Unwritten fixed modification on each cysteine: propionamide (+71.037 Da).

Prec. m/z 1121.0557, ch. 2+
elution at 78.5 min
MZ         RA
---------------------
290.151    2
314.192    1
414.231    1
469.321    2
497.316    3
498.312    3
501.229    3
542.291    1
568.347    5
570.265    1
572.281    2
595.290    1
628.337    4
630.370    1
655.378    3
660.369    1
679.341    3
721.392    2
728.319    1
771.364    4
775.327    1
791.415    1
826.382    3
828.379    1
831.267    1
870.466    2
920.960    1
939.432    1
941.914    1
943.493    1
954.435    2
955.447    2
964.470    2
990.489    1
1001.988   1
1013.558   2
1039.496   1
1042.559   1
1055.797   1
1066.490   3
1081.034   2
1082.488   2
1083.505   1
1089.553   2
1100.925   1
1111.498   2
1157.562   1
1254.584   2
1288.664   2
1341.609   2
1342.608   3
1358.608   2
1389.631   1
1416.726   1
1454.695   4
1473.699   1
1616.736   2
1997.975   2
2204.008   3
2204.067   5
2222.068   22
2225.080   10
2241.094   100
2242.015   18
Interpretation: LQAALASTQQFQQM[Oxidation]FDELR (90%)
Calculated mass: 2240.0896 Da | Error: +3.2 ppm | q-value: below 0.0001 | Residues whose order the peaks leave open: L1-L5, T8-F11, F15-R19
Explained peaks: y(5) at 679.341 | y(6) at 826.382 | y(7) at 954.435 | y(8) at 1082.488 | b(5) at 497.316 | b(6) at 568.347 | b(7) at 655.378 | y(13)-H2O²⁺ at 828.379 | parent at 2241.094

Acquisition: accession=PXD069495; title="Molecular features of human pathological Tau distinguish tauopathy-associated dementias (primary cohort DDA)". Source organism: Homo sapiens. The digestion used trypsin. Measured on timsTOF Pro.